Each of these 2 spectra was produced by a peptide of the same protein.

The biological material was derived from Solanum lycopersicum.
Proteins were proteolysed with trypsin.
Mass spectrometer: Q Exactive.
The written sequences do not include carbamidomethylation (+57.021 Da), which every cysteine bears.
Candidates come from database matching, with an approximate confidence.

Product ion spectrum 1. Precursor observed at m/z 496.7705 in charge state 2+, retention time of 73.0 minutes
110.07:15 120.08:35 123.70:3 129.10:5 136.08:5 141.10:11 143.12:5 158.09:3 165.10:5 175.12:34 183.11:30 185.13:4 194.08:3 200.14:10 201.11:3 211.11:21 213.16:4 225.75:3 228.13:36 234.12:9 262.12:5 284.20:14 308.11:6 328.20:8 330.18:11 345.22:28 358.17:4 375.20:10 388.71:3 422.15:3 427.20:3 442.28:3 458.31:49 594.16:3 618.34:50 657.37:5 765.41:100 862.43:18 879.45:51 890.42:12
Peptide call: LNFCIGIR
Probability: 99%
Alternatives: none
Labelled peaks:
110.07 15 unassigned
120.08 35 imm(F)
123.70 3 unassigned
129.10 5 unassigned
136.08 5 unassigned
141.10 11 unassigned
143.12 5 unassigned
158.09 3 y1-NH3
165.10 5 unassigned
175.12 34 y1
183.11 30 unassigned
185.13 4 unassigned
194.08 3 unassigned
200.14 10 a2
201.11 3 unassigned
211.11 21 b2-NH3
213.16 4 unassigned
225.75 3 unassigned
228.13 36 b2
234.12 9 int(NF-CO)
262.12 5 int(NF)
284.20 14 int(IGI)
308.11 6 int(FC)
328.20 8 y3-NH3
330.18 11 unassigned
345.22 28 y3
358.17 4 b3-NH3
375.20 10 b3
388.71 3 unassigned
422.15 3 int(NFC)
427.20 3 unassigned
442.28 3 unassigned
458.31 49 y4
594.16 3 unassigned
618.34 50 y5
657.37 5 unassigned
765.41 100 y6
862.43 18 y7-NH3
879.45 51 y7
890.42 12 unassigned

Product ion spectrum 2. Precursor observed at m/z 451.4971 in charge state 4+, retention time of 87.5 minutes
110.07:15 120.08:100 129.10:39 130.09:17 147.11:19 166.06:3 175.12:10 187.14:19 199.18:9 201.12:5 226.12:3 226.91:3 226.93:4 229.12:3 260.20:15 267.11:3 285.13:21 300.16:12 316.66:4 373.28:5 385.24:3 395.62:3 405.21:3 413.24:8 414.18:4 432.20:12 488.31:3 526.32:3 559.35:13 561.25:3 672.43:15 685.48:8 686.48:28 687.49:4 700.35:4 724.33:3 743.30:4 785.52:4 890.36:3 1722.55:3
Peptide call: FFHEVDDKLLADLIK
Probability: 99%
Alternatives: none
Labelled peaks:
110.07 15 imm(H)
120.08 100 imm(F)
129.10 39 y1-H2O
130.09 17 y1-NH3
147.11 19 y1
166.06 3 unassigned
175.12 10 unassigned
187.14 19 y3 2+
199.18 9 unassigned
201.12 5 int(EV-CO)
226.12 3 unassigned
226.91 3 unassigned
226.93 4 unassigned
229.12 3 int(EV)
260.20 15 y2
267.11 3 int(HE)
285.13 21 int(FH)
300.16 12 int(LAD)
316.66 4 unassigned
373.28 5 y3
385.24 3 unassigned
395.62 3 unassigned
405.21 3 unassigned
413.24 8 int(LLAD)
414.18 4 int(FHE)
432.20 12 b3
488.31 3 y4
526.32 3 unassigned
559.35 13 y5
561.25 3 b4
672.43 15 y6
685.48 8 unassigned
686.48 28 unassigned
687.49 4 unassigned
700.35 4 unassigned
724.33 3 unassigned
743.30 4 unassigned
785.52 4 y7
890.36 3 unassigned
1722.55 3 unassigned

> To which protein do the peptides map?
Uncharacterized protein (LOC101255347, A0A3Q7FZZ4).

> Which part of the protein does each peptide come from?
FFHEVDDKLLADLIK (149-163), LNFCIGIR (301-308).

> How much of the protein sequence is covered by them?
That is 23 of 320 residues, so 7%.